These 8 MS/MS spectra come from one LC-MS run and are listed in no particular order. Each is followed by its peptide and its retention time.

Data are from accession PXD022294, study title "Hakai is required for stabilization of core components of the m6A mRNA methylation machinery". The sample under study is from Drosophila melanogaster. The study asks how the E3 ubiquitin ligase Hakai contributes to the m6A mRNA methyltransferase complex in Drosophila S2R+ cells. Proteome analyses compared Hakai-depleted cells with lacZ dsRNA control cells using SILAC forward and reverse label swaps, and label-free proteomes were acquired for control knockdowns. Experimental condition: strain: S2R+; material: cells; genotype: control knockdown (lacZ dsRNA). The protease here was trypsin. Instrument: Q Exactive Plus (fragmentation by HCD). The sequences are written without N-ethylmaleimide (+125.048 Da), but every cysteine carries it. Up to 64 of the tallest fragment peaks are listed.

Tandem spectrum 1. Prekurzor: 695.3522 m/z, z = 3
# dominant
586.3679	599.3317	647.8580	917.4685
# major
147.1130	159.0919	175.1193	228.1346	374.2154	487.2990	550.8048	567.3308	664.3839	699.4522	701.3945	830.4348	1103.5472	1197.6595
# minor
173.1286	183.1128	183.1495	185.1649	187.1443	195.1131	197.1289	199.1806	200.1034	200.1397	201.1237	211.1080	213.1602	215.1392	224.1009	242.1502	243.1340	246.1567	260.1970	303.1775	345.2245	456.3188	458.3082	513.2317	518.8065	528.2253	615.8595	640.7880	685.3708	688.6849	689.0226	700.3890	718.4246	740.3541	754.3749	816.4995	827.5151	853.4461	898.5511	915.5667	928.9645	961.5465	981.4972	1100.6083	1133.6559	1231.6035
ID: LNPASQELQWSEDVLAQR (very high, 99%)
Interpreted peaks:
W immonium 159.0919
y1+ 175.1193
internal VL-CO 185.1649
internal AQ 200.1034
a2+ 200.1397
b2-NH3+ 211.1080
internal VL 213.1602
internal EL-CO 215.1392
b2+ 228.1346
internal LQ 242.1502
internal EL 243.1340
y2+ 303.1775
y3+ 374.2154
y4+ 487.2990
internal PASQE 513.2317
y5+ 586.3679
y6+ 701.3945
b7+ 740.3541
y7+ 830.4348
b8+ 853.4461
y8+ 917.4685
y16++ 928.9645
b9+ 981.4972
y9+ 1103.5472
y10+ 1231.6035
Elution time: 189.7 minutes

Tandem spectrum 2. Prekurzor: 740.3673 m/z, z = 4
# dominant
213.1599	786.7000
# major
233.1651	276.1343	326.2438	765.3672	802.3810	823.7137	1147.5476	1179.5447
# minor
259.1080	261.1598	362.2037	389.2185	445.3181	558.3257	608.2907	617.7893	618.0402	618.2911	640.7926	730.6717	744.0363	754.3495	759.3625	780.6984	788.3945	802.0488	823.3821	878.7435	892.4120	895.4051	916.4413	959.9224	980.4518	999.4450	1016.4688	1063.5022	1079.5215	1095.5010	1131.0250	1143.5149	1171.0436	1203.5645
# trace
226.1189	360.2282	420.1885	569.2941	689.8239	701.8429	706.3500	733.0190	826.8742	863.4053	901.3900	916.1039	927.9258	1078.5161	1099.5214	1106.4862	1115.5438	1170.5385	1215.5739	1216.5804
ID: LVLFQPAGTLEHADSVHYQM[Oxidation]M[Oxidation]PVSQK (very high, 99%)
Interpreted peaks:
b2+ 213.1599
internal QP 226.1189
internal LF-CO 233.1651
internal LF 261.1598
internal FQ 276.1343
b3+ 326.2438
internal VLF 360.2282
y3+ 362.2037
internal LFQ 389.2185
y5+ 558.3257
internal PAGTLE 569.2941
y10++ 640.7926
y19+++ 730.6717
y20+++ 754.3495
y21+++ 786.7000
y7-CH4SO+ 788.3945
y14++ 826.8742
y15-CH4SO++ 863.4053
y15++ 895.4051
y24+++ 916.1039
y24+++ 13C 916.4413
y16-CH4SO++ 927.9258
y16++ 959.9224
y8+ 980.4518
y17++ 1016.4688
y19-CH4SO++ 1063.5022
y9-CH4SO+ 1079.5215
y19++ 1095.5010
y20++ 1131.0250
y9+ 1143.5149
y21-CH4SO++ 1147.5476
y21-H2O++ 1170.5385
y21-NH3++ 1171.0436
y21++ 1179.5447
y10-CH4SO+ 1216.5804
Elution time: 145.3 minutes

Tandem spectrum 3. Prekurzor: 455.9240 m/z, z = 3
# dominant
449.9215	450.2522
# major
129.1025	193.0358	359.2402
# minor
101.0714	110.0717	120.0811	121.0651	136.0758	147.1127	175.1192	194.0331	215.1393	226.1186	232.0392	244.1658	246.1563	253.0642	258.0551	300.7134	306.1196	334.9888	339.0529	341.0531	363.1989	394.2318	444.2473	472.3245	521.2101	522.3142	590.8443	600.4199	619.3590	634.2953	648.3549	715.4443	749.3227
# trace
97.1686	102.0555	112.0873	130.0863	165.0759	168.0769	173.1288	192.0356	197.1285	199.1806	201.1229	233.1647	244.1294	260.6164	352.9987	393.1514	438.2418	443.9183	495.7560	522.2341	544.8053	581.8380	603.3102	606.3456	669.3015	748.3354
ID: QGHSQLDKIIAR (very high, 99%)
Interpreted peaks:
a1+ 101.0714
H immonium 110.0717
R-NH3 immonium 112.0873
b2-H2O+ 168.0769
y1+ 175.1192
internal DK 244.1294
y2+ 246.1563
b5-H2O++ 260.6164
y5++ 300.7134
b3-NH3+ 306.1196
y3+ 359.2402
b4-NH3+ 393.1514
y10+++ 394.2318
p-H2O+++ 449.9215
p-NH3+++ 450.2522
y4+ 472.3245
b9-NH3++ 495.7560
b5-NH3+ 521.2101
y9++ 522.3142
y10-H2O++ 581.8380
y10++ 590.8443
y5+ 600.4199
y11++ 619.3590
b6-NH3+ 634.2953
y6+ 715.4443
b7-H2O+ 748.3354
b7-NH3+ 749.3227
Elution time: 70.6 minutes

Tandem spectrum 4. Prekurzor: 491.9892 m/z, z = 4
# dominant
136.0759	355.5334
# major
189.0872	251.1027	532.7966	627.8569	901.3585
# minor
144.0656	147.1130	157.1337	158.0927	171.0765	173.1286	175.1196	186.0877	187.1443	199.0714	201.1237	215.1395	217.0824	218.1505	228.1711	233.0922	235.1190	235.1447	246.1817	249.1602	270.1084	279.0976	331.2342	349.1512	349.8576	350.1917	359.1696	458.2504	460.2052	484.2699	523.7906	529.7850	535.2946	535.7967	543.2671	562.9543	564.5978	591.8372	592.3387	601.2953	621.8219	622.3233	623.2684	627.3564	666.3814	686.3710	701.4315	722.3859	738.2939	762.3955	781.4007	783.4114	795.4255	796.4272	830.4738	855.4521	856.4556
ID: YDYSKEDPHEAGNKLAK (very high, 99%)
Interpreted peaks:
Y immonium 136.0759
y1+ 147.1130
y2-NH3+ 201.1237
y2+ 218.1505
internal PH 235.1190
a2+ 251.1027
b2+ 279.0976
y3+ 331.2342
y10+++ 355.5334
internal SKED 460.2052
y9++ 484.2699
y10-H2O++ 523.7906
y10++ 532.7966
y15+++ 562.9543
y16+++ 601.2953
y7+ 701.4315
y14++ 762.3955
y8+ 830.4738
b7+ 901.3585
Elution time: 54.7 minutes

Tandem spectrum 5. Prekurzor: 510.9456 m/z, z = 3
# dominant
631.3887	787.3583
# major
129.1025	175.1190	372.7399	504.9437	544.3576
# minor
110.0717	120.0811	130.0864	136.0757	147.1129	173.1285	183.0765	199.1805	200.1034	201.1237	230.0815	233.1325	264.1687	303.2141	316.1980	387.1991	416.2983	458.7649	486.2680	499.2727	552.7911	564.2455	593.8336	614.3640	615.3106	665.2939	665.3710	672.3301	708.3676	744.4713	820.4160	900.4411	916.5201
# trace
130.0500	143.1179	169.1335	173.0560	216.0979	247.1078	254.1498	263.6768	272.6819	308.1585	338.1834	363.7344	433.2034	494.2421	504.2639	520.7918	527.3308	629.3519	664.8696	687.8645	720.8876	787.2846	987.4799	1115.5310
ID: RTEVEGDLSQIKR (very high, 99%)
Interpreted peaks:
internal GD 173.0560
internal LS-CO 173.1285
y1+ 175.1190
internal LS 201.1237
internal SQ 216.0979
y4-NH3++ 264.1687
y4++ 272.6819
y2+ 303.2141
b5++ 308.1585
y5++ 316.1980
y6-H2O++ 363.7344
y6++ 372.7399
b3+ 387.1991
y3+ 416.2983
y8++ 458.7649
b4+ 486.2680
b9++ 494.2421
p-H2O+++ 504.9437
y4-NH3+ 527.3308
y4+ 544.3576
y5-NH3+ 614.3640
b5+ 615.3106
y5+ 631.3887
b6+ 672.3301
y12++ 687.8645
y6+ 744.4713
b7+ 787.3583
b8+ 900.4411
y8+ 916.5201
b9+ 987.4799
b10+ 1115.5310
Elution time: 68.0 minutes

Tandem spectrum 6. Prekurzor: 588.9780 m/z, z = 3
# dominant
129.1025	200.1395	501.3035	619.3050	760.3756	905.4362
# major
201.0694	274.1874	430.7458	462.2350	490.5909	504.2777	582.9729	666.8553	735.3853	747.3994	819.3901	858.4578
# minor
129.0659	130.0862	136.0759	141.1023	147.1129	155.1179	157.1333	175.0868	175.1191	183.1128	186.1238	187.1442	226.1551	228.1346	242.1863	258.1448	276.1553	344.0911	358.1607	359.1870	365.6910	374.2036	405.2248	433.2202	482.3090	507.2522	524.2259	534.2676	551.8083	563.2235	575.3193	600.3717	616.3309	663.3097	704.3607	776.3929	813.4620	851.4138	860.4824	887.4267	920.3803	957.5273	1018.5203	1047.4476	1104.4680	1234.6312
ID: [Gln->pyro-Glu]-QAIHTELELKDTEVR (very high, 99%)
Interpreted peaks:
y1+ 175.1191
y2+ 274.1874
y6-NH3++ 365.6910
y6++ 374.2036
a4+ 405.2248
y7++ 430.7458
b4+ 433.2202
y12+++ 490.5909
y4+ 504.2777
b5+ 534.2676
y9++ 551.8083
p-H2O+++ 582.9729
y10++ 616.3309
y5+ 619.3050
b6+ 663.3097
y11++ 666.8553
y12++ 735.3853
y6+ 747.3994
b7+ 776.3929
y7+ 860.4824
b8-H2O+ 887.4267
b8+ 905.4362
b9+ 1018.5203
Elution time: 115.5 minutes

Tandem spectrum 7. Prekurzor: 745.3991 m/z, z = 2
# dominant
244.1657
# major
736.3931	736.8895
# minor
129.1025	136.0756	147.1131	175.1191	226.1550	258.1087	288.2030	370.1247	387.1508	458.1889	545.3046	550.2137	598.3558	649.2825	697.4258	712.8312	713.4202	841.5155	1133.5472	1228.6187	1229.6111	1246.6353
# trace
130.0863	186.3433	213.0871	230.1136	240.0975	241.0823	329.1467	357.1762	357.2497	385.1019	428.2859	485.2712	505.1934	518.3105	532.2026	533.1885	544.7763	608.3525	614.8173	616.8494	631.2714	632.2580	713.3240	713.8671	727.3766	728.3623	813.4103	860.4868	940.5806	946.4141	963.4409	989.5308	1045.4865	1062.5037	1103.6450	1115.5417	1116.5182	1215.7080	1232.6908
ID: QEEYVKGEVAIPK (very high, 99%)
Interpreted peaks:
y1-H2O+ 129.1025
y1-NH3+ 130.0863
Y immonium 136.0756
y1+ 147.1131
y2-H2O+ 226.1550
a2+ 230.1136
b2-H2O+ 240.0975
b2-NH3+ 241.0823
y2+ 244.1657
b2+ 258.1087
internal GEVA 357.1762
y3+ 357.2497
b3-NH3+ 370.1247
b3+ 387.1508
y4+ 428.2859
b4-H2O+ 532.2026
b4-NH3+ 533.1885
b4+ 550.2137
b11-H2O++ 614.8173
y11++ 616.8494
b5-H2O+ 631.2714
b5-NH3+ 632.2580
b5+ 649.2825
y7+ 713.4202
p-H2O++ 736.3931
p-NH3++ 736.8895
y8+ 841.5155
y9+ 940.5806
b8-NH3+ 946.4141
b8+ 963.4409
b9-NH3+ 1045.4865
b9+ 1062.5037
y10+ 1103.6450
b10-H2O+ 1115.5417
b10-NH3+ 1116.5182
b10+ 1133.5472
b11-H2O+ 1228.6187
b11-NH3+ 1229.6111
y11+ 1232.6908
b11+ 1246.6353
Elution time: 89.6 minutes

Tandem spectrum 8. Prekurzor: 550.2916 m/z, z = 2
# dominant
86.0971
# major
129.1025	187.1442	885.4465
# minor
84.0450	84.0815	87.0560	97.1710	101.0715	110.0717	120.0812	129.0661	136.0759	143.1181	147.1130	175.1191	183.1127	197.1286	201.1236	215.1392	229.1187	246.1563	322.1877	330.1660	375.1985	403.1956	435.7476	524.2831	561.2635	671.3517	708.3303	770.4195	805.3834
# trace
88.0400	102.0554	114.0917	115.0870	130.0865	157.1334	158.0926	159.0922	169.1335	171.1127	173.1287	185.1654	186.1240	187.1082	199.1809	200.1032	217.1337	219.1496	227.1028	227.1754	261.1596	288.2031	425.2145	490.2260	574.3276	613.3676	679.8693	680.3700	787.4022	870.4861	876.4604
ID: TLDVFVSYR (very high, 99%)
Interpreted peaks:
L/I immonium 86.0971
D immonium 88.0400
F immonium 120.0812
Y immonium 136.0759
y1-NH3+ 158.0926
y1+ 175.1191
internal VS 187.1082
a2+ 187.1442
b2-H2O+ 197.1286
internal LD-CO 201.1236
b2+ 215.1392
internal LD 229.1187
b3+ 330.1660
y3+ 425.2145
y4+ 524.2831
y5+ 671.3517
y6+ 770.4195
y7+ 885.4465
Elution time: 137.6 minutes